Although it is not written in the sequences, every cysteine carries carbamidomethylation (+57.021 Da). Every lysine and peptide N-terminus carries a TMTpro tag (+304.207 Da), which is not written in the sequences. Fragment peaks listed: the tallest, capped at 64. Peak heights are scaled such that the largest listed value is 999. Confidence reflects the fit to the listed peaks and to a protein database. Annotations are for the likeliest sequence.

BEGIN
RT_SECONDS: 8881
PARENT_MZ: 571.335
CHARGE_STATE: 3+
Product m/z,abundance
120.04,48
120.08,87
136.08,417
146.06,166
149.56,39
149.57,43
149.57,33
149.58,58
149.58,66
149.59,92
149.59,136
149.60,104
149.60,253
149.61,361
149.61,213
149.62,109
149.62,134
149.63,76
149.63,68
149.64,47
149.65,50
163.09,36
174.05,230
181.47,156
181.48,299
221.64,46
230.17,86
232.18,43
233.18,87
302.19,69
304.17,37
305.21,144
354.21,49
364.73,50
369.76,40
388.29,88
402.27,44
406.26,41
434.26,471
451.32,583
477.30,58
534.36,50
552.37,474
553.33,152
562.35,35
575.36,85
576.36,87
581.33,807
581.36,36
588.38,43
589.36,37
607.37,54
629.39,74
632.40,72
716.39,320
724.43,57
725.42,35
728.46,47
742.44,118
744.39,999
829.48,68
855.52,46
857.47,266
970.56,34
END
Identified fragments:
451.32  y1+
552.37  y2+
742.44  y3+
855.52  y4+
434.26  b1+
581.33  b2+
744.39  b3+
857.47  b4+
970.56  b5+
534.36  y2-H2O+
724.43  y3-H2O+
725.42  y3-NH3+
406.26  a1+
553.33  a2+
716.39  a3+
829.48  a4+
304.17  internal LW[Trp->Kynurenin]
120.08  imm. F
136.08  imm. Y
305.21  tag ion
Candidates, best first:
#1 EFYILW[Trp->Kynurenin]TK - highly likely
Monoisotopic mass: 1710.9842 Da
Matched intensity: 56%
Bonds covered: 7 of 7
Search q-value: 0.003
Precursor neutral mass: 1710.983 Da
Order taken from the database: none

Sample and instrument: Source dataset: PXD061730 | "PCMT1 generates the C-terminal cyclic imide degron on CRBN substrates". The study covers Homo sapiens and Mus musculus. Sample conditions: run type: fraction series; material: hippocampus; tmt channels: wild type and Crbn knockout mice (4 each); fraction: 10. Proteins were cut into peptides with trypsin. MS/MS on Orbitrap Eclipse, fragmentation by HCD.